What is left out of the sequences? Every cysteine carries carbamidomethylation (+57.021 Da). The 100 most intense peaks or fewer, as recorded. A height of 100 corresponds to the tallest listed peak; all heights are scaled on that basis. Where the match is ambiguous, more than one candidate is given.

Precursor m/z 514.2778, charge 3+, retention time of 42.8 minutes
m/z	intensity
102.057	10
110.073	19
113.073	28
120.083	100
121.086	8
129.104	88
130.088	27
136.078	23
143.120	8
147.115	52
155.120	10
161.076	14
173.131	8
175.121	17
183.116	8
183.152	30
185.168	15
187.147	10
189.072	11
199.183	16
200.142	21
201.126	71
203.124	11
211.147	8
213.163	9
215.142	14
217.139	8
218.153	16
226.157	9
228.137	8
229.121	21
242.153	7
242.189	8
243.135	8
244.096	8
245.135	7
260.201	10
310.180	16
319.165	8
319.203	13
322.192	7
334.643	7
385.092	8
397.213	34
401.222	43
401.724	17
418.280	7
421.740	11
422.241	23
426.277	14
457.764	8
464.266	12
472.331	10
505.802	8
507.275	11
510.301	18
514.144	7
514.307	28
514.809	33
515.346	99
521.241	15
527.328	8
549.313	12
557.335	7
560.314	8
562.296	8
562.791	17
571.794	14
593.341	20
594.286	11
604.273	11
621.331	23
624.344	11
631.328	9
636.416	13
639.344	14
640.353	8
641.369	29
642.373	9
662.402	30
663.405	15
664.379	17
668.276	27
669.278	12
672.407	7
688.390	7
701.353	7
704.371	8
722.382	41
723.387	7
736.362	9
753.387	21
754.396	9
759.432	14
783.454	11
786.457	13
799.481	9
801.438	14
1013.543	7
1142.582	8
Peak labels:
mz,ion
147.115,y1 +K
310.180,y2 +Y
397.213,y3 +S
510.301,y4 +L
639.344,y5 +E
753.387,y6 +N
226.157,b2 +KP
426.277,b4 +SI
527.328,b5 +T
641.369,b6 +N
129.104,y1-H2O
130.088,y1-NH3
621.331,y5-H2O
736.362,y6-NH3
624.344,b6-NH3
102.057,E immonium
120.083,F immonium
136.078,Y immonium
121.086,F immonium iso1
640.353,y5 iso1
642.373,b6 iso1
754.396,y6 iso1
Best candidate: KPSITNFNELSYK
Conf.: very strong
Alternative assignments: -
Elemental formula: C70H109N17O22 | Theoretical neutral mass: 1539.7933 Da | Precursor mass error: +11.8 ppm | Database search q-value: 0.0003 | Protein match: Undecaprenyl-diphosphatase (uppP, A0AAW9JXG2) | Residues whose order the peaks leave open: K1-P2, S3-I4

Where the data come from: Recorded for this sample: material: bacterial cells; medium: meat simulation medium; time: exponential growth phase. Digestion: trypsin. Precursors were fragmented using HCD; instrument: Q Exactive HF-X.